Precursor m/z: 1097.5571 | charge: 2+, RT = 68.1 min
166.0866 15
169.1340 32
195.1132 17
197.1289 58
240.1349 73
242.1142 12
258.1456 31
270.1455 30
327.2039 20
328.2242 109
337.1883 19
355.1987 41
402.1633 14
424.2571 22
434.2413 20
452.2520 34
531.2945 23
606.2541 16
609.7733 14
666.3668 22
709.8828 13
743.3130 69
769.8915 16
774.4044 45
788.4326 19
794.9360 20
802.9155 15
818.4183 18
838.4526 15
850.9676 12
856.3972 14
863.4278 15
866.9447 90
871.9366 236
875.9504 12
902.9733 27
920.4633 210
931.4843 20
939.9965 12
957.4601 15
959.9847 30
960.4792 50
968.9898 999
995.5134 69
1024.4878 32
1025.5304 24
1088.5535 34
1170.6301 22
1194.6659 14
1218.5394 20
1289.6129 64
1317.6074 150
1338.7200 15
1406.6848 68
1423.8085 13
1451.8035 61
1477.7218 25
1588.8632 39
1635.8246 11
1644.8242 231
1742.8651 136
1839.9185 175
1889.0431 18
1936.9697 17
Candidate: GSLPPPPAAPREPAIHSEGQW
Posterior probability: 0.99
Chemical formula: C99H148N28O29
Matched intensity: 73%
Cleavages seen: 14 of 20
Source protein: Lysosomal alpha-glucosidase (GAA, P10253)
Measured neutral mass: 2193.100 Da
Interpreted peaks: 195.11 (int(PP)), 240.13 (b3-H2O), 258.15 (b3), 327.20 (a4), 337.19 (b4-H2O), 355.20 (b4), 402.16 (int(SEGQ)), 424.26 (a5), 434.24 (b5-H2O), 452.25 (b5), 531.29 (b6-H2O), 606.25 (y5), 743.31 (y6), 788.43 (b9), 794.94 (b16 2+), 838.45 (b17 2+), 856.40 (y7), 863.43 (y16-NH3 2+), 871.94 (y16 2+), 902.97 (b18 2+), 920.46 (y17 2+), 931.48 (b19 2+), 959.98 (y18-H2O 2+), 960.48 (y18-NH3 2+), 968.99 (y18 2+), 995.51 (b20 2+), 1024.49 (y9), 1025.53 (y19 2+), 1088.55 (prec-H2O 2+), 1170.63 (b12), 1338.72 (b14), 1406.68 (y12), 1423.81 (a15), 1451.80 (b15), 1477.72 (y13), 1588.86 (b16), 1742.87 (y16), 1839.92 (y17), 1936.97 (y18)

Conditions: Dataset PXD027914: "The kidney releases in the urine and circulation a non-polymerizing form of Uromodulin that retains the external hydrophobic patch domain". This one is from Homo sapiens. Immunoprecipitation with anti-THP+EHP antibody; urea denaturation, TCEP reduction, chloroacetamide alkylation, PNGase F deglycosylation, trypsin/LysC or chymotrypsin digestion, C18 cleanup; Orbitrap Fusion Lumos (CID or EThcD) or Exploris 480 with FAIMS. Conditions of this sample: method: Orbitrap Fusion Lumos, chymotrypsin digest, EThcD. Proteolytic enzyme: chymotrypsin. The fragments were produced by HCD.